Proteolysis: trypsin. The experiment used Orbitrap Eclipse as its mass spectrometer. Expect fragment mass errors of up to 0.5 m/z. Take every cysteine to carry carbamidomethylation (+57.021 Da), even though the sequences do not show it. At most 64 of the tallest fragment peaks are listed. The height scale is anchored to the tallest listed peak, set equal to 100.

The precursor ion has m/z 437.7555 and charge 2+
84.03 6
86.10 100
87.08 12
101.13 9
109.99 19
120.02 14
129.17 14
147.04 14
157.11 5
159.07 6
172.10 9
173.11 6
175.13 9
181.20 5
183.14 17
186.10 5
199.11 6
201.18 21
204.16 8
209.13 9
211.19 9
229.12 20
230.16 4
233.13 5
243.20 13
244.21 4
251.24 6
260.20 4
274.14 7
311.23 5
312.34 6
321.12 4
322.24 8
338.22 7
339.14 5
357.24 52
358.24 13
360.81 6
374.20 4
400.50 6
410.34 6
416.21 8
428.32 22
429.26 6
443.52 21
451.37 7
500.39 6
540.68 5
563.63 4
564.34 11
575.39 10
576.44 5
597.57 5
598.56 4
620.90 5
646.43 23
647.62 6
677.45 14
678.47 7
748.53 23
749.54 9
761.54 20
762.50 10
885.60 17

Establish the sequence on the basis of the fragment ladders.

The precursor, m/z 437.7555 with charge state 2+, has neutral mass 873.496 Da.

Beginning at water plus a proton (19.018), read the y ions from the C-terminus:
y1 147.04: +128.02 = K/Q
y2 260.20: +113.16 = L/I
y3 357.24: +97.04 = P
y4 428.32: +71.08 = A
y5 575.39: +147.07 = F
y6 646.43: +71.04 = A
y7 761.54: +115.11 = D
The whole peptide (MH+) lies 112.96 above the last y ion, matching L/I

Match = LDAFAPLK, mass (calc.) = 873.496 Da. The masses do not tell L from I or K from Q, so that choice is not read from the ladders.

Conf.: secure, 99%
Peak assignments:
357.24 → y3
646.43 → y6
428.32 → y4
201.18 → a2
229.12 → b2
761.54 → y7
147.04 → y1
120.02 → immonium F
129.17 → y1-H2O
243.20 → y2-NH3
358.24 → y3 isotope
762.50 → y7 isotope
575.39 → y5
211.19 → b2-H2O
647.62 → y6 isotope
500.39 → b5-H2O
410.34 → y4-H2O
576.44 → y5 isotope
260.20 → y2